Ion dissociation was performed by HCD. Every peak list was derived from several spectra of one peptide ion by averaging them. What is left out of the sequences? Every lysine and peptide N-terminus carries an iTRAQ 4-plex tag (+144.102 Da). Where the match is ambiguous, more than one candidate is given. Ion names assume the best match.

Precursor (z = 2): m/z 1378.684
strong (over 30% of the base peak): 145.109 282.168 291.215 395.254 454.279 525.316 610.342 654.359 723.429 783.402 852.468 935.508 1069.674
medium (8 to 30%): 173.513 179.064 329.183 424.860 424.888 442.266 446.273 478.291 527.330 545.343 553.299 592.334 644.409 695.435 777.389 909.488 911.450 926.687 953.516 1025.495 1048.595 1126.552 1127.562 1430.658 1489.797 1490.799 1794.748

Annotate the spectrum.
y1 291.215, y2 454.279, y3 525.316, y4 654.359, y5 783.402, y7 1025.495, y8 1126.552, b1 282.168, b2 395.254, b4 610.342, b5 723.429, b6 852.468, b7 953.516, b3-18 478.291, b4-18 592.334, b7-18 935.508, b8-18 1048.595, a5 695.435, int(ITN) 329.183, int(ITNL) 442.266, whole tag 145.109, y8 iso1 1127.562

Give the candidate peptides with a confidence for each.
1. HITNLETIFNSSETNQEEAYK (secure)

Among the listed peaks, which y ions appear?
y1, y2, y3, y4, y5, y7 and y8.

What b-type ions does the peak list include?
b1, b2, b4, b5, b6 and b7.

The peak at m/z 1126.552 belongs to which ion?
m/z 1126.552 is identified as y8, representing the last 8 residues (TNQEEAYK), charge 1+.